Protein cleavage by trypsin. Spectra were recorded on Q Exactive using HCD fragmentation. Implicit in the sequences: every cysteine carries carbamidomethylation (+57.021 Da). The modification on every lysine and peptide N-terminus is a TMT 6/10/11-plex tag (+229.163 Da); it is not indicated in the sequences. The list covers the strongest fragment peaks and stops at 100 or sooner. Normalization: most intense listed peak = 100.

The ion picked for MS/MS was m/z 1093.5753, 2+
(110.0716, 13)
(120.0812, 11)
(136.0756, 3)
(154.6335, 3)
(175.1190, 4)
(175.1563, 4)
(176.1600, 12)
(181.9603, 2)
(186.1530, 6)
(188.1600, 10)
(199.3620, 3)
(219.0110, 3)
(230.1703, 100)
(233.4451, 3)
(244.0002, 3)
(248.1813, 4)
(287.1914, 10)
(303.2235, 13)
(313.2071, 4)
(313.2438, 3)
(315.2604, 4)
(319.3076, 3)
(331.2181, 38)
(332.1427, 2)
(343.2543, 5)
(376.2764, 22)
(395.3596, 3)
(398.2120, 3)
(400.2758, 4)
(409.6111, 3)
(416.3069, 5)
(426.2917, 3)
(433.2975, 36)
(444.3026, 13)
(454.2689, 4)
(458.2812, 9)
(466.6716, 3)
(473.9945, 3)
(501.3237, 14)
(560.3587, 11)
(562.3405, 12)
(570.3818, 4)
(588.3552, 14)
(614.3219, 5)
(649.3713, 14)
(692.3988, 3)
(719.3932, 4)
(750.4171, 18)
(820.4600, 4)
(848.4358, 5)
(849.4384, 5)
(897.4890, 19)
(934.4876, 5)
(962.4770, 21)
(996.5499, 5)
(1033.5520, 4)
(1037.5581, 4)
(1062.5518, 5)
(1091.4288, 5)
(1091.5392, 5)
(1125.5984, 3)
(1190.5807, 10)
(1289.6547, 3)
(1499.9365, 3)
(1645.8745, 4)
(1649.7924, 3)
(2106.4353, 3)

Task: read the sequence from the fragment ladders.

For precursor m/z 1093.5753 and charge 2+: neutral mass 2185.136 Da.

y series read C-terminus first; origin at water plus a proton (19.018):
y1 376.2764: +357.2586 = K(+229.16)
y2 433.2975: +57.0211 = G
y3 562.3405: +129.0430 = E
y4 649.3713: +87.0308 = S
y5 750.4171: +101.0458 = T
y6 897.4890: +147.0719 = F
y7 996.5499: +99.0609 = V
y8 1125.5984: +129.0485 = E
Gap from the last y ion to MH+: 1060.54 = a gap (residues unknown)

b fragments, read from the N-terminus, starting with one proton (1.007):
b1 331.2181: +330.2108 = T with the terminal +229.16
b2 444.3026: +113.0845 = L/I
b3 501.3237: +57.0211 = G
b4 588.3552: +87.0315 = S
b5 719.3932: +131.0380 = M
b6 848.4358: +129.0426 = E
b7 962.4770: +114.0412 = N
b9 1190.5807: +228.1037 = maybe D + L/I, or E + V, or M + P, or N + N; order not shown
b10 1289.6547: +99.0740 = V

Between the cleavages of b 962.4770 and y 1125.5984, by the precursor mass: 99.08 = V

The match is TIGSMENVEVFTSEGK (calculated mass 2185.134 Da). Note that the steps do not separate L from I.

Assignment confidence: confident, 99%
Peak identities:
- 120.0812: Imm-F
- 230.1703: tag ion
- 303.2235: a1
- 331.2181: b1
- 376.2764: y1
- 416.3069: a2
- 426.2917: b2-H2O
- 433.2975: y2
- 444.3026: b2
- 501.3237: b3
- 560.3587: a4
- 562.3405: y3
- 588.3552: b4
- 649.3713: y4
- 719.3932: b5
- 750.4171: y5
- 848.4358: b6
- 849.4384: b6 13C
- 897.4890: y6
- 934.4876: a7
- 962.4770: b7
- 996.5499: y7
- 1125.5984: y8
- 1190.5807: b9
- 1289.6547: b10